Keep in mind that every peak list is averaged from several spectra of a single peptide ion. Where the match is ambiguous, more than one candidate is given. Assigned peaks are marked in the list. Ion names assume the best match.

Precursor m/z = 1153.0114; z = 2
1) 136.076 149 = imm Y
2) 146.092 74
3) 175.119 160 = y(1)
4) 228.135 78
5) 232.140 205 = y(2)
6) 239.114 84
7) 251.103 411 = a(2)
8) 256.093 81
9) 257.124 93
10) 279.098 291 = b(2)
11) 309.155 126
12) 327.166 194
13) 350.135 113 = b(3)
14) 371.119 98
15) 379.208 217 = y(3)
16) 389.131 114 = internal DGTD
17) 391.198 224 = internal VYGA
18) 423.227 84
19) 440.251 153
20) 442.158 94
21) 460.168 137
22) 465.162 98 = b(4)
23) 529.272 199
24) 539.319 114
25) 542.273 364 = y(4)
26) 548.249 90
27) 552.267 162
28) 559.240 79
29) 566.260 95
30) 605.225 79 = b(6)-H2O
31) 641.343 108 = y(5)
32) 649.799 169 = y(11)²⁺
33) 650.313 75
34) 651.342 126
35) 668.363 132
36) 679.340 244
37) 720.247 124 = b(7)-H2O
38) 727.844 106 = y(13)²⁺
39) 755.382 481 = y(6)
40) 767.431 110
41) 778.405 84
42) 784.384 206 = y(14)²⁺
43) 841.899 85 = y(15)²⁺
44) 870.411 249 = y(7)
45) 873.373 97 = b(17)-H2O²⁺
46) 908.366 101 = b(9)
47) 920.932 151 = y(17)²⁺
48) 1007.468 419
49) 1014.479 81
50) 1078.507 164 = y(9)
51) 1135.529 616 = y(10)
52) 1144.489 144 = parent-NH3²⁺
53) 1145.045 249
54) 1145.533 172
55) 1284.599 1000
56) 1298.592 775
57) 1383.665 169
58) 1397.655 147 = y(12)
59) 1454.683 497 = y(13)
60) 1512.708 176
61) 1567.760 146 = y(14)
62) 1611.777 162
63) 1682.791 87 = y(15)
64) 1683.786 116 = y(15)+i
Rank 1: DYADGTDLGVYGAHDNVYFGR
Confidence in the match: firm, 99%
Share of listed intensity explained: 51%
Cleavages seen: 17 of 20
Protein: NADH-quinone oxidoreductase subunit G (nuoG, P33602)
Location: 163-183
Species: Escherichia coli
Order taken from the database: D1-Y2, G5-T6, A13-H14

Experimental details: The sample material stems from Escherichia coli. MS2 fragmentation method: HCD.